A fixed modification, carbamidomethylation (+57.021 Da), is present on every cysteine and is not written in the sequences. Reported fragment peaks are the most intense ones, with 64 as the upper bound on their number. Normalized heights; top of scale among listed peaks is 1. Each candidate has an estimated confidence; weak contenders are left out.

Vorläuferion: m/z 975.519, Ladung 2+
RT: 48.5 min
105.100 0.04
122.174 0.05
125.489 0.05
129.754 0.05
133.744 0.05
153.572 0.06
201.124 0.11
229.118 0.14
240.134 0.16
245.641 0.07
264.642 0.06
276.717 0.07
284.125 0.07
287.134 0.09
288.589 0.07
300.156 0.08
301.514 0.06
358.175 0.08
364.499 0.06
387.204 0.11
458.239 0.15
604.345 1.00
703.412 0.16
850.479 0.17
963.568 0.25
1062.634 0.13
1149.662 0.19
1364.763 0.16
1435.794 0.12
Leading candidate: VEATNANTSVIFVPAAFAK
Confidence: very high, 99%
Runners-up: n/a
Mods: none
Molecular formula: C89H140N22O27
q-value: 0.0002
Peptide ends: one end was not made by the enzyme
Annotated peaks: {"a(2)": 201.12, "b(2)": 229.12, "internal-PAA": 240.13, "internal-ATN": 287.13, "b(3)": 300.16, "internal-ATNA": 358.18, "internal-PAAF": 387.20, "internal-PAAFA": 458.24, "y(6)": 604.35, "y(7)": 703.41, "y(8)": 850.48, "y(9)": 963.57, "y(10)": 1062.63, "y(11)": 1149.66, "y(13)": 1364.76, "y(14)": 1435.79}

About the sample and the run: The sample analysed here came from Prevotella intermedia ATCC 25611 = DSM 20706. Sample details: strain: ATCC 25611. Digestion: trypsin. Data acquired on Orbitrap Fusion Lumos.